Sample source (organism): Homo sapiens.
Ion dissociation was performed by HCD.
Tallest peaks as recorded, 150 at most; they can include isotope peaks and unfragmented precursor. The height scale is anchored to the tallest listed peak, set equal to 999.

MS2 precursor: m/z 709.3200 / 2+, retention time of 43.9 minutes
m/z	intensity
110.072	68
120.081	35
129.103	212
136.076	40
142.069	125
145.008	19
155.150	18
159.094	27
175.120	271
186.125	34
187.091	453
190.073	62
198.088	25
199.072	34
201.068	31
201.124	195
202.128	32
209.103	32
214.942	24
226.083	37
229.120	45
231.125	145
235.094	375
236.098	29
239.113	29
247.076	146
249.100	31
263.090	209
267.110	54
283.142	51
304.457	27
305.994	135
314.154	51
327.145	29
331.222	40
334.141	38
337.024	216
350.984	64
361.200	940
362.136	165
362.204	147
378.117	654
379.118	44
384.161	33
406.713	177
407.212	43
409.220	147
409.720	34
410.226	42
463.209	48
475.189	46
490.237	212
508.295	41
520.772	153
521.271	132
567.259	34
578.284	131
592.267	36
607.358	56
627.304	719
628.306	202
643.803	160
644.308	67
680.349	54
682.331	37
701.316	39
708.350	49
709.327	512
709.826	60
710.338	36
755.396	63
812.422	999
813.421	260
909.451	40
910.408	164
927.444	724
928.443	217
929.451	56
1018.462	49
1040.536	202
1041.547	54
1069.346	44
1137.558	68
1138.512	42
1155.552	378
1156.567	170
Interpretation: MMDIDGKHEWR (probable)
PTMs: none; Elemental formula: C60H92N18O18S2; Calculated mass: 1416.6278 Da; Error: -1.7 ppm; Intensity explained: 74%; From protein: VIP36-like protein (LMAN2L, Q9H0V9); Species: Homo sapiens
Identified fragments:
m/z 812.422: y_6
m/z 361.200: y_2
m/z 927.444: y_7
m/z 627.304: y_4
m/z 378.117: b_3
m/z 709.327: parent++
m/z 1155.552: y_9
m/z 235.094: a_2
m/z 175.120: y_1
m/z 813.421: y_6 isotope
m/z 928.443: y_7 isotope
m/z 490.237: y_3
m/z 263.090: b_2
m/z 1040.536: y_8
m/z 628.306: y_4 isotope
m/z 201.124: int DI-CO
m/z 406.713: y_6++
m/z 910.408: b_8-H2O
m/z 643.803: y_10++
m/z 520.772: y_8++
m/z 362.204: y_2 isotope
m/z 247.076: int MD
m/z 521.271: y_8++ isotope
m/z 578.284: y_9++
m/z 1137.558: y_9-H2O
m/z 110.072: imm(H)
m/z 644.308: y_10++ isotope
m/z 755.396: y_5
m/z 709.826: parent++ isotope
m/z 929.451: y_7 2nd isotope
m/z 267.110: int HE
m/z 1041.547: y_8 isotope
m/z 475.189: int MDID
m/z 229.120: int DI
m/z 379.118: b_3 isotope
m/z 407.212: y_6++ isotope
m/z 186.125: int GK
m/z 202.128: int DI-CO isotope
m/z 249.100: int HE-H2O
m/z 236.098: a_2 isotope
m/z 239.113: int HE-CO
m/z 159.094: imm(W)